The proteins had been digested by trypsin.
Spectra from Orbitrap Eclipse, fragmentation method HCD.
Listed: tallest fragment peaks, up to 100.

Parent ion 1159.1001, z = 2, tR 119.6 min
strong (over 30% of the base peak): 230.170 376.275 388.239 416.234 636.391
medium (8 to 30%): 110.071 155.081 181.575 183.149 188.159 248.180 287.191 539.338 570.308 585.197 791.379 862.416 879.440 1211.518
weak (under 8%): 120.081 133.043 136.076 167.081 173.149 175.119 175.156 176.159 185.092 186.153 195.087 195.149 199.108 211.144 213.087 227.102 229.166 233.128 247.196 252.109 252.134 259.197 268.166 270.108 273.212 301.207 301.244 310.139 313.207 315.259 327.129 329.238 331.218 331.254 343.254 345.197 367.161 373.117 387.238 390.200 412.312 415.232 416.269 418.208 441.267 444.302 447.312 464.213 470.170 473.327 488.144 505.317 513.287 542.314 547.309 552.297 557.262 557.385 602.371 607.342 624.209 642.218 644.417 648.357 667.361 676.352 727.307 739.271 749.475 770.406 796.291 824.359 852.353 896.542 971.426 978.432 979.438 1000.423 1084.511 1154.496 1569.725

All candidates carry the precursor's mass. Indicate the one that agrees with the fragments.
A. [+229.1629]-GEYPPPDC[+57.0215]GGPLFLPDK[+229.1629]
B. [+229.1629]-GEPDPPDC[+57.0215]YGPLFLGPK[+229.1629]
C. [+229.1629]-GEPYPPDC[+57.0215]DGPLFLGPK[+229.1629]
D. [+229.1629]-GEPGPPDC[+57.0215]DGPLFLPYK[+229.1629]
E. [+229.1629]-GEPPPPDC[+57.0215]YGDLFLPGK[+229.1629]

D, [+229.1629]-GEPGPPDC[+57.0215]DGPLFLPYK[+229.1629]. b and y ions matched to peaks: 4 for A, 5 for B, 6 for C, 13 for D and 4 for E.

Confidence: 99%
Peak labels: F immonium = 120.081 | C(cam) immonium = 133.043 | Y immonium = 136.076 | tag ion = 230.170 | internal PGP = 252.134 | a1+ = 259.197 | internal GPL = 268.166 | internal DGP = 270.108 | b1+ = 287.191 | internal PPD = 310.139 | internal GPPD = 367.161 | internal PDC[+57.0215] = 373.117 | y1+ = 376.275 | a2+ = 388.239 | internal GPLF = 415.232 | b2+ = 416.234 | internal PGPPD = 464.213 | internal PPDC[+57.0215] = 470.170 | internal PDC[+57.0215]D = 488.144 | b3+ = 513.287 | y2+ = 539.338 | a4+ = 542.314 | b4-H2O+ = 552.297 | b4+ = 570.308 | internal PPDC[+57.0215]D = 585.197 | y3+ = 636.391 | internal PPDC[+57.0215]DG = 642.218 | b5+ = 667.361 | y4+ = 749.475 | b7+ = 879.440 | y5+ = 896.542 | b9+ = 1154.496 | b10+ = 1211.518